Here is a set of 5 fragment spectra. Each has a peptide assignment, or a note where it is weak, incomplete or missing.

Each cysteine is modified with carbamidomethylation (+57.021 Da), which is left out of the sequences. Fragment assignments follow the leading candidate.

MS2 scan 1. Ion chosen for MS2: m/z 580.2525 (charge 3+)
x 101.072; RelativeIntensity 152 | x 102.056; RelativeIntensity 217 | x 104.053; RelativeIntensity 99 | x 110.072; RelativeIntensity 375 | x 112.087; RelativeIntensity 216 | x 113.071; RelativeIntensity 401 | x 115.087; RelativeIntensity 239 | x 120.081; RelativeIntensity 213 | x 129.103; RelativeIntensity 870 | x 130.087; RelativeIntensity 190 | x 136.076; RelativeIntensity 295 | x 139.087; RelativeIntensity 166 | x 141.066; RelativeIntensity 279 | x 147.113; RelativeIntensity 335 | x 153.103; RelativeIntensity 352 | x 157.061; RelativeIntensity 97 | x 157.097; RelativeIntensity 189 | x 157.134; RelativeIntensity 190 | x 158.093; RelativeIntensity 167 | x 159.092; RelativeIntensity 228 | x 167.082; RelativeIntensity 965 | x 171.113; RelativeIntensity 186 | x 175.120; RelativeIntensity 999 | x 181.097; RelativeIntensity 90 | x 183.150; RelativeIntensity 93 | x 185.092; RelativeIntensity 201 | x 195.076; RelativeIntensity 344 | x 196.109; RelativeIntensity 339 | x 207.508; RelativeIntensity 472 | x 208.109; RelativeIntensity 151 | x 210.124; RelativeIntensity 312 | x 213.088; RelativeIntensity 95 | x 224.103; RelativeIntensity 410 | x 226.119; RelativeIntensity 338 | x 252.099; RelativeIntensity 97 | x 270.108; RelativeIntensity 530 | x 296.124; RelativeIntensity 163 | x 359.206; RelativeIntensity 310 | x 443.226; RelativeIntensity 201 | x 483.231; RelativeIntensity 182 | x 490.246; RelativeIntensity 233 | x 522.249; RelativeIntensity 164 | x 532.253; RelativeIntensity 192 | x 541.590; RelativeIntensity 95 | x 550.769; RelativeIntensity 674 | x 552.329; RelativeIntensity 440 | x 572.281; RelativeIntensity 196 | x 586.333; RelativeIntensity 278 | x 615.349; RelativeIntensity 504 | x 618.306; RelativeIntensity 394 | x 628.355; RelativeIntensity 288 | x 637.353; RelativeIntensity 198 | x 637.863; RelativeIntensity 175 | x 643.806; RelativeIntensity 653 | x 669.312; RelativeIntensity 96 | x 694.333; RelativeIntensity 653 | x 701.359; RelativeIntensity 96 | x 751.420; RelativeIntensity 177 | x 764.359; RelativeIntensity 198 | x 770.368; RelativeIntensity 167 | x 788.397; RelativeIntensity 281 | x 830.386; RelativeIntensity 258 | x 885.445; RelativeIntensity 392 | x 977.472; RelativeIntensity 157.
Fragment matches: immonium Q 101.07; immonium M 104.05; immonium R-NH3 112.09; b2-H3PO4 157.06; y1-NH3 158.09; immonium W 159.09; y1 175.12; y4 490.25; y10++ 550.77; y5 618.31; y11++ 643.81; y12++ 694.33; y7 830.39
Possible identities:
1) SS(+79.97)PTWGGRPDQPMSR (leaning)
2) S(+79.97)SPTWGGRPDQPMSR (doubtful)
Localization is not certain.
From protein: Trehalose phosphate synthase (NCU00793, Q7SFT8)
Organism: Neurospora crassa

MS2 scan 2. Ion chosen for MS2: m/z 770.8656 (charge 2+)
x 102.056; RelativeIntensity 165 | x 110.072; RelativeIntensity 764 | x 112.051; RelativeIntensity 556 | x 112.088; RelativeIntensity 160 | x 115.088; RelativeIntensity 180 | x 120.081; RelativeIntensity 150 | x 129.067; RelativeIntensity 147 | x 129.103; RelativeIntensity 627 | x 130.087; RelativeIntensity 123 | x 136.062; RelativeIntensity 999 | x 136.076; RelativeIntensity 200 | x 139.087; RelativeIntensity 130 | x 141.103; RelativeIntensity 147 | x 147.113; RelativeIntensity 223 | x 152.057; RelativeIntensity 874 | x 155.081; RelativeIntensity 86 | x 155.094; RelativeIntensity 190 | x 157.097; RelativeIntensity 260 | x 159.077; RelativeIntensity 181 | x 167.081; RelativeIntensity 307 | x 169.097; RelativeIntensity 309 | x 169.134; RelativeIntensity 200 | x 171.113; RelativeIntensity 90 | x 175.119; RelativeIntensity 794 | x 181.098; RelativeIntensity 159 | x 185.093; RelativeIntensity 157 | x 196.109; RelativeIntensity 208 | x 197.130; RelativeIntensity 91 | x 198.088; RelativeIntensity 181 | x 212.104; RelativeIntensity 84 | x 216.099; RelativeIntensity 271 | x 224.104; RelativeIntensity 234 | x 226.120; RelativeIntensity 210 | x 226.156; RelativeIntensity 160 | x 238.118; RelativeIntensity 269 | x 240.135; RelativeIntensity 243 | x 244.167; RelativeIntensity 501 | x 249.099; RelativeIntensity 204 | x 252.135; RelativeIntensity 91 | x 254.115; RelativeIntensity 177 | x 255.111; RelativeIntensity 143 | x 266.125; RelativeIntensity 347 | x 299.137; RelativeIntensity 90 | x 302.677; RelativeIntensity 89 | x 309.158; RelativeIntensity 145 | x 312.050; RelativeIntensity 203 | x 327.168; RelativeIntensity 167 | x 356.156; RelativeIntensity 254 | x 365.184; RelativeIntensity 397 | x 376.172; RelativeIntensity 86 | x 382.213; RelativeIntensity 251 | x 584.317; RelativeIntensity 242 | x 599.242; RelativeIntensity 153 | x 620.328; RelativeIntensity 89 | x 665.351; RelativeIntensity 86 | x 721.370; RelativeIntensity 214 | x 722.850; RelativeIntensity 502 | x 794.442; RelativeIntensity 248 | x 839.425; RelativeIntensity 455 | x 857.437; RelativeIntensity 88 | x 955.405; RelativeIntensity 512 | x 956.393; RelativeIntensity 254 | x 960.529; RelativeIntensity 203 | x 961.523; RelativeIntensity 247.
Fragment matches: immonium E 102.06; a2 129.10; y1-NH3 130.09; b2-H2O 139.09; y1 147.11; b2 157.10; y2-H2O 226.16; b3-H2O 240.14; y2 244.17; y7-H2O++ 376.17; y5 599.24; y9-H3PO4 857.44; y9 955.41
Possible identities:
1) VGTNTIGEAVTSS(+79.97)PK (leaning)
2) VGTNTIGEAVTS(+79.97)SPK (doubtful)
3) VGTNTIGEAVT(+79.97)SSPK (doubtful)
Localization is not certain.
From protein: SET-3 (set-3, Q7SDP1)
Organism: Neurospora crassa

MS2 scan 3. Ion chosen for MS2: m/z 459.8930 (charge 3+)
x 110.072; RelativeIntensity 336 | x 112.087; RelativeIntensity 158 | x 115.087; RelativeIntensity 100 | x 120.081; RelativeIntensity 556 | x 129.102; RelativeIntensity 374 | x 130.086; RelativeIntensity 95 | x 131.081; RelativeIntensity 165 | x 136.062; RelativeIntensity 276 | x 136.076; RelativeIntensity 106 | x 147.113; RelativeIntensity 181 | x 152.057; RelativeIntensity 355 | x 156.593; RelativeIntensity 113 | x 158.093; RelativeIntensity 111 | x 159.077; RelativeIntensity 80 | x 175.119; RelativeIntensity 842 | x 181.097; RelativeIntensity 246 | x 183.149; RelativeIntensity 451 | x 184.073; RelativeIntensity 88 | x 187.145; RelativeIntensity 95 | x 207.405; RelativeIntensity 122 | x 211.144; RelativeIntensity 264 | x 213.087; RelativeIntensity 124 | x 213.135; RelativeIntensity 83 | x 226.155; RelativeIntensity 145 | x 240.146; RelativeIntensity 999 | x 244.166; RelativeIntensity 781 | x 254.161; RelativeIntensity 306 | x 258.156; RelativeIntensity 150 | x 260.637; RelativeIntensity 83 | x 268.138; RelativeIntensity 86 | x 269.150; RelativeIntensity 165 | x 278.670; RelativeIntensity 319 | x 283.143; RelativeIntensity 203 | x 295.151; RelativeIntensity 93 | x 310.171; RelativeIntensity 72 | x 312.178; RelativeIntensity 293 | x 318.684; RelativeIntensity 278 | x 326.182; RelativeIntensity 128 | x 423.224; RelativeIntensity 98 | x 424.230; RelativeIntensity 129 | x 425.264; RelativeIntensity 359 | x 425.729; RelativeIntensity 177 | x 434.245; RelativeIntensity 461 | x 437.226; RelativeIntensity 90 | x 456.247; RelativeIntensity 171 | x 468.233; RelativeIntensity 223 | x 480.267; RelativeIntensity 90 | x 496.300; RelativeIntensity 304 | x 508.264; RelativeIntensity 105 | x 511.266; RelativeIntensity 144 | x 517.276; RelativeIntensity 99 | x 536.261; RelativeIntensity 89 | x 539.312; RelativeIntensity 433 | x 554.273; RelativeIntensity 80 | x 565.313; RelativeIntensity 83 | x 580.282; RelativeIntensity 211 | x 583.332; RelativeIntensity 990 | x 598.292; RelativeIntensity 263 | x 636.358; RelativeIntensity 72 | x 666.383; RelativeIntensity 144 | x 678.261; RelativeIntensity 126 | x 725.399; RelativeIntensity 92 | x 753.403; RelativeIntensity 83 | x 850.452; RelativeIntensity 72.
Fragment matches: immonium H 110.07; immonium R-NH3 112.09; y2++ 156.59; y1-NH3 158.09; y1 175.12; y3++ 213.14; b2 254.16; y2-NH3 295.15; y2 312.18; b4-H3PO4 424.23; y3 425.26; y4 496.30; b5-H3PO4 511.27; y5 583.33; b6-H3PO4 598.29; b6-H2O 678.26
Possible identities:
1) RPTS(+79.97)SSVSALHR (tentative)
2) RPT(+79.97)SSSVSALHR (doubtful)
3) RPTSS(+79.97)SVSALHR (doubtful)
4) RPTSSS(+79.97)VSALHR (doubtful)
Localization is not certain.
From protein: Protein kinase domain-containing protein (stk-28, Q7RVT8)
Organism: Neurospora crassa

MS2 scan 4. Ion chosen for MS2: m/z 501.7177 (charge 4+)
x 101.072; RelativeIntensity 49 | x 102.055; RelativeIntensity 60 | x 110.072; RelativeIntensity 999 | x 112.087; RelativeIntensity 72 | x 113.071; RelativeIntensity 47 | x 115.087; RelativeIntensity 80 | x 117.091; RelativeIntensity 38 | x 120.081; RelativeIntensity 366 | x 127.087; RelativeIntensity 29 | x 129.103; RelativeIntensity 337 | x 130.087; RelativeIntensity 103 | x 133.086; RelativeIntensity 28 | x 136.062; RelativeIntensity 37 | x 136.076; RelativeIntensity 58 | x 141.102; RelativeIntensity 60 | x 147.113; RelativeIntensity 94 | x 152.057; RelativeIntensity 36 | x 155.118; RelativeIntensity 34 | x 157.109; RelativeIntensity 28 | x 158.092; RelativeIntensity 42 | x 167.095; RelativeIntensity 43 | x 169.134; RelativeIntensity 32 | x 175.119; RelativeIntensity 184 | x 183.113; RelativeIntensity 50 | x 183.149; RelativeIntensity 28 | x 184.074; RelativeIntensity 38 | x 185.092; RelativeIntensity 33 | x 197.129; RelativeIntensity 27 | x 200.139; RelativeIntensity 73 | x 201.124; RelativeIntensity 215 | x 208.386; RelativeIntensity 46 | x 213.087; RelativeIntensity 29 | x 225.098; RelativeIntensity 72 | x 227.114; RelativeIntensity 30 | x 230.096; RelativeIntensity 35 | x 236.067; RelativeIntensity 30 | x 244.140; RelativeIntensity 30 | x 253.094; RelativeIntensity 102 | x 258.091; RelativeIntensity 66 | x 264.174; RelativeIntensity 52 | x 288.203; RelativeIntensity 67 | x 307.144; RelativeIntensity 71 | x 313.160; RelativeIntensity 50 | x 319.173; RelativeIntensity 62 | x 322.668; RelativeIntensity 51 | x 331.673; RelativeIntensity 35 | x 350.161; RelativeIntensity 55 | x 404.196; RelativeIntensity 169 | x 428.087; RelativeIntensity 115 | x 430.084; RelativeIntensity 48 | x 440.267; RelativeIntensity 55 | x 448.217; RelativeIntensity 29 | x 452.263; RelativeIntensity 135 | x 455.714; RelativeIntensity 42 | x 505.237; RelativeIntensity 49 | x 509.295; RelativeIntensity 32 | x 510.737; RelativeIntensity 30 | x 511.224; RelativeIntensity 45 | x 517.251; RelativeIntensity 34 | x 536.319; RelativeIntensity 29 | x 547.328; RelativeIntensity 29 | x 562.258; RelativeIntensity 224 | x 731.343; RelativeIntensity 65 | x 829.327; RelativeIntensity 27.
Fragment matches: immonium Q 101.07; immonium E 102.06; immonium H 110.07; immonium R-NH3 112.09; immonium F 120.08; y1-H2O 157.11; y1-NH3 158.09; y1 175.12; internal DH-CO 225.10; b2-NH3 227.11; b2 244.14; internal DH 253.09; b3-H3PO4 313.16; y3 319.17; y7++ 350.16; y4 448.22; y10++ 455.71; y5 505.24; y11-H2O++ 510.74; y11-NH3++ 511.22; b5-H3PO4 517.25; y6 562.26; b7-H3PO4 731.34; b7 829.33
Possible identities:
1) SRS(+79.97)FGVDHQGPGHGGESGR (fairly confident)
Theoretical neutral mass: 2002.8395 Da
Error: +1.1 ppm
Bond coverage: 9 of 18
From protein: Uncharacterized protein (NCU01297, Q1K7W7)
Organism: Neurospora crassa

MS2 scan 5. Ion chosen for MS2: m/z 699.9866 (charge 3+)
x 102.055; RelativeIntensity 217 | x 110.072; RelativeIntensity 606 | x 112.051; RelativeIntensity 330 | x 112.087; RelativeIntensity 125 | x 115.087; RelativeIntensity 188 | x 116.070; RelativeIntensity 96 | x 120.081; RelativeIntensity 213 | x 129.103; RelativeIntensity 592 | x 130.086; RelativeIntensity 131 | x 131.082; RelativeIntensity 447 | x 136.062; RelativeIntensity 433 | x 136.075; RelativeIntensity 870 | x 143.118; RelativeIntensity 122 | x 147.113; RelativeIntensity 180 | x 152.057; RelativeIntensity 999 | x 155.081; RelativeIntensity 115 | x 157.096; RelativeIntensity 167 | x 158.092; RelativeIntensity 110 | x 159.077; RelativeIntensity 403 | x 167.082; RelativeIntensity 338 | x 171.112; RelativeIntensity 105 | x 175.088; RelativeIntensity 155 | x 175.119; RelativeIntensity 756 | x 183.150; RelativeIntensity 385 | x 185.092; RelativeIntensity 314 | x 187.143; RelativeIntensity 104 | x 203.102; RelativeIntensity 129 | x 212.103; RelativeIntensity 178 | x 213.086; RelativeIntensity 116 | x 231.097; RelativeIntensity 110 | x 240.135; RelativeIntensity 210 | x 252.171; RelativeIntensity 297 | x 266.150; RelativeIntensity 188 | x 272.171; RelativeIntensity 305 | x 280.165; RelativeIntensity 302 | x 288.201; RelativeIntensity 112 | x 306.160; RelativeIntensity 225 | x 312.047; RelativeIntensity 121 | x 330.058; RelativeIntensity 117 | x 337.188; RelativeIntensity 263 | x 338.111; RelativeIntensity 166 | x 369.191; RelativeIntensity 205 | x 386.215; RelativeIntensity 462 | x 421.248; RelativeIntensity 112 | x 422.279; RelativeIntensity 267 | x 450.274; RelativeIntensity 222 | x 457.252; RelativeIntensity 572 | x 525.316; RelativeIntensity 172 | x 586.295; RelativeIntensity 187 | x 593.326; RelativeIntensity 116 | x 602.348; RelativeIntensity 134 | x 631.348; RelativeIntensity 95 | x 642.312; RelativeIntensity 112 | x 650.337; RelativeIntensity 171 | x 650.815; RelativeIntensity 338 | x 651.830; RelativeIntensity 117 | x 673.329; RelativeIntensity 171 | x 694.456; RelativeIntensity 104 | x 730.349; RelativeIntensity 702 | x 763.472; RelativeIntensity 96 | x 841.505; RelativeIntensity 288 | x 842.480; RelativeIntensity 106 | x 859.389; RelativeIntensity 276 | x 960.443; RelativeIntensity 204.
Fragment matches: immonium E 102.06; immonium R-NH3 112.09; immonium Y 136.08; a2 143.12; y1-NH3 158.09; b2 171.11; y1 175.12; b3-H3PO4 240.14; b4-H3PO4 337.19; b3 338.11; y3-NH3 369.19; y3 386.22; b5-H3PO4 450.27; y4 457.25; y5 586.30; y6 673.33; y7 730.35; y8 859.39; y9 960.44
Possible identities:
1) GLS(+79.97)PIPSVSGYTEGSEAPNR (fairly confident)
Theoretical neutral mass: 2096.9416 Da
Error: -1.7 ppm
Bond coverage: 10 of 19
From protein: Dim2-associated protein 1 (dap-1, V5IMT0)
Organism: Neurospora crassa

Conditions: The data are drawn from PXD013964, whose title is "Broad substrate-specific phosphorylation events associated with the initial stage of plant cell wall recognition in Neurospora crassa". Taxon: Neurospora crassa. enzyme=trypsin. MS/MS acquired on Q Exactive.